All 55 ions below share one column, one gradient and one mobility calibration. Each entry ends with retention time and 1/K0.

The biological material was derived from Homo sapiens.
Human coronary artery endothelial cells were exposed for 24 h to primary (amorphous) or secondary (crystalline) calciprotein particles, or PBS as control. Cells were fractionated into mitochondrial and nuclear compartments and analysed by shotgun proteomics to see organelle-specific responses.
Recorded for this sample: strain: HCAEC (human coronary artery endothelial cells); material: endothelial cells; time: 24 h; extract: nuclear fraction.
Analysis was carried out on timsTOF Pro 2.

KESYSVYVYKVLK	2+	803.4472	24.0	1.056
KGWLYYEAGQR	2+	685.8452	19.4	0.964
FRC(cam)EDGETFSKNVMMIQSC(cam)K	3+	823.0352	25.4	1.000
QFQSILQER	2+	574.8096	22.7	0.903
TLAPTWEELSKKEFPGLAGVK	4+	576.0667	40.1	0.836
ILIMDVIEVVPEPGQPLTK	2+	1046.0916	51.5	1.236
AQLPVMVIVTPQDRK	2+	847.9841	34.3	1.115
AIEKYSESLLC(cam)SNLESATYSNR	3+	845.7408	32.2	1.039
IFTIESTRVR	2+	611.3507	18.9	0.955
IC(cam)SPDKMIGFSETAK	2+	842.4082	24.5	1.050
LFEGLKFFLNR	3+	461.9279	45.4	0.748
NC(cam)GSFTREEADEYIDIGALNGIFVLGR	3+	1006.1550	50.8	1.174
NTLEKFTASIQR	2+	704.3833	21.6	1.003
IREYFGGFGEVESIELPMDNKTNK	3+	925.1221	41.2	1.051
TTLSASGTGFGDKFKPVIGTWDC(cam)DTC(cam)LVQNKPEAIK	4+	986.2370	39.8	1.134
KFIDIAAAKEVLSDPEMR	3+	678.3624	37.4	0.973
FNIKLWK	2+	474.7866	27.5	0.840
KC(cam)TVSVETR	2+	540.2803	7.6	0.879
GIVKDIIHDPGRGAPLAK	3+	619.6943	20.3	0.909
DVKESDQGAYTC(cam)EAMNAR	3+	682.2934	14.6	0.925
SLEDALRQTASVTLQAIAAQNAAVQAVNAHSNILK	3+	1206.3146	52.0	1.222
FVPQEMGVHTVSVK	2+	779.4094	22.4	1.064
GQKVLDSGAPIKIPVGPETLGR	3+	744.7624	33.5	0.927
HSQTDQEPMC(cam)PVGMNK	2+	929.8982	13.2	1.079
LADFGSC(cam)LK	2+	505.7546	21.6	0.852
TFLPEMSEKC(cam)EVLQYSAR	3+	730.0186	34.1	0.888
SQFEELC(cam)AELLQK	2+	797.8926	39.6	1.044
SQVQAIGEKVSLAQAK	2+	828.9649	19.1	1.142
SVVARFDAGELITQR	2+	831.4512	30.2	1.093
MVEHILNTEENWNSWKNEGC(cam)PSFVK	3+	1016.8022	35.9	1.047
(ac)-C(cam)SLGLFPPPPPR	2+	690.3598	44.9	1.016
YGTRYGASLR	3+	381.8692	9.8	0.731
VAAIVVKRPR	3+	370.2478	9.5	0.713
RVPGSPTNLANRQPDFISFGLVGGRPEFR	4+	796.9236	38.9	1.037
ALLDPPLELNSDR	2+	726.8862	37.8	0.989
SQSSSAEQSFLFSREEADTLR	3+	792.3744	30.1	1.002
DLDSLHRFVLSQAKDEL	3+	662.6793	39.6	0.867
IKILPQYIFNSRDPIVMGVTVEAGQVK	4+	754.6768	46.3	0.871
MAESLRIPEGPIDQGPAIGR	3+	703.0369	34.2	0.853
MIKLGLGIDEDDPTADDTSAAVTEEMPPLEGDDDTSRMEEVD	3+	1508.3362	47.1	1.225
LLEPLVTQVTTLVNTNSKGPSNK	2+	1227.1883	44.3	1.401
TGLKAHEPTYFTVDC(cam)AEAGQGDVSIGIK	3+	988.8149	32.3	1.027
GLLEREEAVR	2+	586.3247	13.4	0.931
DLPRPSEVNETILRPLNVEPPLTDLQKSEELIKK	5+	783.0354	44.9	0.987
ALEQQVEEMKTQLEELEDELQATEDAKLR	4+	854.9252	51.2	1.048
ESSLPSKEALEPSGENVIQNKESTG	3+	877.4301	23.0	0.942
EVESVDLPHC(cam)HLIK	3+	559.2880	21.4	0.827
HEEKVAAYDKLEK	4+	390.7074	8.6	0.738
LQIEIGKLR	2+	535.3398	24.4	0.906
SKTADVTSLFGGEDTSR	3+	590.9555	25.0	0.836
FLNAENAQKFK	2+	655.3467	14.6	0.993
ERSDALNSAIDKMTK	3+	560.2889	18.9	0.868
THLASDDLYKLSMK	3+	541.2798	22.6	0.820
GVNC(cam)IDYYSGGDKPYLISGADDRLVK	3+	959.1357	33.5	1.125
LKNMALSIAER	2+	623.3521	19.3	0.953